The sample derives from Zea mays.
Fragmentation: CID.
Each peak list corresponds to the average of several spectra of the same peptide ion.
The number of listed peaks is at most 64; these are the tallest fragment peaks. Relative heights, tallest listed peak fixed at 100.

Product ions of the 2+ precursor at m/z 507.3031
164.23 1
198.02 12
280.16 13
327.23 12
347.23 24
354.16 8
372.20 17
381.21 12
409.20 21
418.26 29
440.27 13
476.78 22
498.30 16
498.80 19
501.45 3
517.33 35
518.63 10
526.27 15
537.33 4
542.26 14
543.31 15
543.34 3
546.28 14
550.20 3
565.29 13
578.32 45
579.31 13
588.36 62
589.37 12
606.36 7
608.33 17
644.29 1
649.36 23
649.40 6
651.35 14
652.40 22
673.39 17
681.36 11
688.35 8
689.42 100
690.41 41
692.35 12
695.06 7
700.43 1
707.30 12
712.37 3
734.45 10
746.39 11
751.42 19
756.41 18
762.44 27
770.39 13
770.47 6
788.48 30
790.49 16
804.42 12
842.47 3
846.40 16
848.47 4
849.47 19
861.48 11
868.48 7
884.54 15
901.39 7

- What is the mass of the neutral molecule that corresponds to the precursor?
  Take the m/z, subtract 1.00728, multiply what remains by 2, and you get 1012.592 Da.

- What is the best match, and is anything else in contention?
  QPVTAVALSK
Chance of being right: 99%
Other possibilities: nothing close

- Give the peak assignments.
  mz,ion
347.23,y3
418.26,y4
517.33,y5
588.36,y6
689.42,y7
788.48,y8
770.47,y8-H2O
409.20,b4-NH3
578.32,b6-H2O
579.31,b6-NH3
649.36,b7-H2O
762.44,b8-H2O
849.47,b9-H2O
498.30,parent-H2O^2+
498.80,parent-NH3^2+
589.37,y6 isotope

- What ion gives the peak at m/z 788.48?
  m/z 788.48 is y8: the last 8 residues (VTAVALSK), charge 1+.

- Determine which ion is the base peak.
  You are looking at y7 at m/z 689.42, which corresponds to the last 7 residues (TAVALSK), charge 1+.

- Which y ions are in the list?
  y3, y4, y5, y6, y7 and y8.